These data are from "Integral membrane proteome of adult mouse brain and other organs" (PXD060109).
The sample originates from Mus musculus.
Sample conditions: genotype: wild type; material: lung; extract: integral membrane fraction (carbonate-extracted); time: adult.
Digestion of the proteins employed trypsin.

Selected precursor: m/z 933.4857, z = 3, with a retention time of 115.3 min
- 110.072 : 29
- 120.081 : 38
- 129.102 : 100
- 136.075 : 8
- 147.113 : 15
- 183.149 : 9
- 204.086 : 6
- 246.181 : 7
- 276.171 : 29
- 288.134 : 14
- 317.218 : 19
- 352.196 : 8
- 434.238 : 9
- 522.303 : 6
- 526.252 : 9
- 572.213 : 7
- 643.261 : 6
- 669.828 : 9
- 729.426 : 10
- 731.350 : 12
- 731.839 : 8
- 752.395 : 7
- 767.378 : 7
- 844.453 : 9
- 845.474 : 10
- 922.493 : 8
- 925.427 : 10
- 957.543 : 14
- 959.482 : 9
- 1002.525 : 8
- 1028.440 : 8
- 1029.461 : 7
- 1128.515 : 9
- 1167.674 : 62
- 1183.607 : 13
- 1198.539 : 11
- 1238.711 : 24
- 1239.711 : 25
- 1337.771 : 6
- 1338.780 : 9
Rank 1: ASFKPAEDLC[Trioxidation]TLHVAPILDNQAVAVK
Probability correct: 35%
Precursor neutral mass: 2797.435 Da
Peaks accounted for:
H immonium	110.072
F immonium	120.081
y1-H2O	129.102
y1	147.113
y2	246.181
int(FK)	276.171
b3-H2O	288.134
y3	317.218
int(TLH)	352.196
b4	434.238
int(PAEDL)	526.252
y7	729.426
y8	844.453
y9	957.543
b9	959.482
y11	1167.674
y12	1238.711
y12 iso1	1239.711
y13	1337.771
y13 iso1	1338.780